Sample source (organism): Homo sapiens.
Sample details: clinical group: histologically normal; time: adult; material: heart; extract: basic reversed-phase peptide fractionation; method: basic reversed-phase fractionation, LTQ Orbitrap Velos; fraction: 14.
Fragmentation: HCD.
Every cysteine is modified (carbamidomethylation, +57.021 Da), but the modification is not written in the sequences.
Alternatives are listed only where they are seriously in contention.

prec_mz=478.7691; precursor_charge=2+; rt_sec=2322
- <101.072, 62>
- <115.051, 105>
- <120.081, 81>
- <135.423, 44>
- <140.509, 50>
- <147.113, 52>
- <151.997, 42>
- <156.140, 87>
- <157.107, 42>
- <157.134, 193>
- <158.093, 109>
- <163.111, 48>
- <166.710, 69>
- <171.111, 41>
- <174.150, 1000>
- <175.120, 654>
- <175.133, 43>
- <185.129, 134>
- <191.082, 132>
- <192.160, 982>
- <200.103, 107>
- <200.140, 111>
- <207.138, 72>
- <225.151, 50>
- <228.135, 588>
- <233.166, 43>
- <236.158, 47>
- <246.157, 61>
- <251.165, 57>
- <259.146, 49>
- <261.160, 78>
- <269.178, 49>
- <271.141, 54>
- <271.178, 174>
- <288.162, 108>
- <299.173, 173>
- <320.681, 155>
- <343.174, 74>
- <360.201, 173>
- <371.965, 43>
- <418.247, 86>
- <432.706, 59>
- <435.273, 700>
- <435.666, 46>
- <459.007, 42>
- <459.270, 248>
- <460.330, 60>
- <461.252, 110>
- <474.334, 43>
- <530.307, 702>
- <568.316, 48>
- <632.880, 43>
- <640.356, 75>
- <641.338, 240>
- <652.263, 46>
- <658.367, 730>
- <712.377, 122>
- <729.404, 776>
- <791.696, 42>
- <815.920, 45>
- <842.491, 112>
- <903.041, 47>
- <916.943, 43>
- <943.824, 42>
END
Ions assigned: 101.072 is Imm-Q | 115.051 is b1 | 157.134 is internal-LA-CO | 158.093 is y1-NH3 | 175.120 is y1 | 185.129 is internal-LA | 200.103 is internal-AQ | 200.140 is a2 | 228.135 is b2 | 246.157 is y2 | 271.141 is internal-AQA | 271.178 is a3 | 299.173 is b3 | 343.174 is y3-NH3 | 360.201 is y3 | 459.270 is y4 | 530.307 is y5 | 641.338 is y6-NH3 | 658.367 is y6 | 712.377 is y7-NH3 | 729.404 is y7 | 842.491 is y8
Interpretation: (+43.01)-ALAQAVNAR (near certain, 99%)
Formula: C39H69N15O13
Precursor mass error: +3.9 ppm
Matched intensity: 53%
Bonds covered: 8 of 8
Species: Homo sapiens
Stretches of unproven order: none